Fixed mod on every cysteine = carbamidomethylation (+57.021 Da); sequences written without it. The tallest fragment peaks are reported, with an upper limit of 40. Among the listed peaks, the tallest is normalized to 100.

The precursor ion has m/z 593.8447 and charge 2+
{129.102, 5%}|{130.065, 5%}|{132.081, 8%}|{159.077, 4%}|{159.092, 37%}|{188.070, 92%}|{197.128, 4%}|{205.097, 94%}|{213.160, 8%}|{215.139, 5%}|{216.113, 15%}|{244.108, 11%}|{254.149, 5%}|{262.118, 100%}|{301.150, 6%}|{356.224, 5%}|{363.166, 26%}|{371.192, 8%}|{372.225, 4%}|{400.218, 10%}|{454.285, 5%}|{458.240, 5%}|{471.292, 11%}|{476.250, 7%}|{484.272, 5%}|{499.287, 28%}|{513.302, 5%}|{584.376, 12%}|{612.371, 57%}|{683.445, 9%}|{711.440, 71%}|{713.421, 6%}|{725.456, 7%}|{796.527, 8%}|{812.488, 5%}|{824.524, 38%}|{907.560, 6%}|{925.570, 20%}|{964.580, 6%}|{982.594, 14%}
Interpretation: KGDVVIVLTGW, 99%
Mass error: -0.8 ppm | Share of listed intensity explained: 80% | Protein: Pyruvate kinase PKM (PKM, P14618) | Organism: Homo sapiens | Peptide ends: one end was not made by the enzyme | Order not shown by the fragments: K1-D3
Peak assignments:
159.077: TG internal
159.092: immonium W
197.128: LT-H2O internal
205.097: y1
213.160: VI internal
215.139: LT internal
244.108: y2-H2O
262.118: y2
301.150: b3
356.224: b7^2+
363.166: y3
371.192: GDVV internal
372.225: a4
400.218: b4
454.285: b9-H2O^2+
458.240: y4-H2O
471.292: a5
476.250: y4
499.287: b5
584.376: a6
612.371: b6
683.445: a7
711.440: b7
796.527: a8
824.524: b8
907.560: b9-H2O
925.570: b9
964.580: b10-H2O
982.594: b10

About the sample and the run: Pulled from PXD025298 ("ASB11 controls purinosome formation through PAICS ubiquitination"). Derived from Homo sapiens. The digesting enzyme was trypsin. The fragmentation method was HCD.